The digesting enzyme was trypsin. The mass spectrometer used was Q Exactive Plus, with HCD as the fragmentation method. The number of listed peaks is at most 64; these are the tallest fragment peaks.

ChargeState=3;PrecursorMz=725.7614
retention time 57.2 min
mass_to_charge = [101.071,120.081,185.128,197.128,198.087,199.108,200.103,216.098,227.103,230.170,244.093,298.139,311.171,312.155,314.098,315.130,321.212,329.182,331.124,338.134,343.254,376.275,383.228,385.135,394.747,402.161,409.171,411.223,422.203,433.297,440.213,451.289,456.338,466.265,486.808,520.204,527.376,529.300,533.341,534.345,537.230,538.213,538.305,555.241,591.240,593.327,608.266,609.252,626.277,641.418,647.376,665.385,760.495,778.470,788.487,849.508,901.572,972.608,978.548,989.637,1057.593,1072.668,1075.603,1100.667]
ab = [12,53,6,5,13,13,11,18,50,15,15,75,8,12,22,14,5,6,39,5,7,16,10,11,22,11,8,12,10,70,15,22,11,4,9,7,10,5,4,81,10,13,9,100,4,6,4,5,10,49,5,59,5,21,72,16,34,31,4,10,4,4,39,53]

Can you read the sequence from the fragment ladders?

The precursor has m/z 725.7614 and charge 3+, which gives a neutral mass of 2174.262 Da.

y ions in order from the C-terminus, measured from water plus a proton (19.018):
y1 376.275: +357.257 = K(+229.16)
y2 433.297: +57.022 = G
y3 534.345: +101.048 = T
y4 665.385: +131.040 = M
y5 778.470: +113.085 = L/I
y6 849.508: +71.038 = A
y7 978.548: +129.040 = E
y8 1075.603: +97.055 = P
From the final y ion to the whole peptide (MH+): 1099.67 = a gap, not read here

Start at 1.007 (a proton) and follow the b series from the N-terminus:
b1 343.254: +342.247 = L/I with the terminal +229.16
b2 456.338: +113.084 = L/I
b3 527.376: +71.038 = A
b4 641.418: +114.042 = N
b5 788.487: +147.069 = F
b6 901.572: +113.085 = L/I
b7 972.608: +71.036 = A
b8 1100.667: +128.059 = Q

The peptide in the match is [TMT6plex]-LLANFLAQPEALMTGK[TMT6plex], at 2174.254 Da by calculation. Caveat: nothing in these steps tells L from I.

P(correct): 99%
Peak annotations:
376.275  y1
433.297  y2
534.345  y3
665.385  y4
778.470  y5
849.508  y6
978.548  y7
1075.603  y8
538.305  y8++
343.254  b1
456.338  b2
527.376  b3
641.418  b4
788.487  b5
901.572  b6
972.608  b7
1100.667  b8
647.376  y4-H2O
1057.593  y8-H2O
529.300  y8-H2O++
593.327  y9-H2O++
760.495  a5
1072.668  a8
185.128  int LA
199.108  int PE-CO
200.103  int AQ
227.103  int PE
298.139  int PEA
411.223  int PEAL
101.071  imm. Q
120.081  imm. F
230.170  intact tag